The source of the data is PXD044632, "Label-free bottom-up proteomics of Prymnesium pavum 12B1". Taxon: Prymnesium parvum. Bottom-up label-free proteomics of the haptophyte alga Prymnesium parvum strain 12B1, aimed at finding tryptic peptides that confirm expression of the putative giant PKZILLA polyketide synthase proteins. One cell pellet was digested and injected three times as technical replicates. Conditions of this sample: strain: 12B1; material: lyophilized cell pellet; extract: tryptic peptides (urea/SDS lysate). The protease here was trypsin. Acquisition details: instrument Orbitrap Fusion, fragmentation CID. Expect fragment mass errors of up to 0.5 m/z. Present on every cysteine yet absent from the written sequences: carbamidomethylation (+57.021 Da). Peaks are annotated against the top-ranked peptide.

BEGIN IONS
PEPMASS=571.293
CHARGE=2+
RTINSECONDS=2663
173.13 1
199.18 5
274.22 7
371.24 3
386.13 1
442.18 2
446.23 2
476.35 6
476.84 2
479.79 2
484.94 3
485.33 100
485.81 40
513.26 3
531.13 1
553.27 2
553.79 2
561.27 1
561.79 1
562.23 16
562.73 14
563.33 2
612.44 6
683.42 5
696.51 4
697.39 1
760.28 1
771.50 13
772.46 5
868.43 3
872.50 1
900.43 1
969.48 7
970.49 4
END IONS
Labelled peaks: y2+ 274.22, y4+ 446.23, y7+ 771.50, y9+ 969.48, y9++ 485.33, b2+ 173.13, b7+ 696.51, b9+ 868.43, y9-H2O++ 476.35, parent-H2O++ 562.23, b7+ iso1 697.39, y7+ iso1 772.46, y9+ iso1 970.49
Sequences that fit: {"TAPTPLDGDVR": 0.99}
Mods: none
Monoisotopic mass: 1140.5775 Da
Bond coverage: 4 of 10
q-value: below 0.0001
From protein: SOUL heme-binding protein (AB1Y20_016225, A0AB34IDB8)
Protein positions: 132-142
Residues whose order the peaks leave open: T1-A2, P3-T4, P5-D7, G8-D9, V10-R11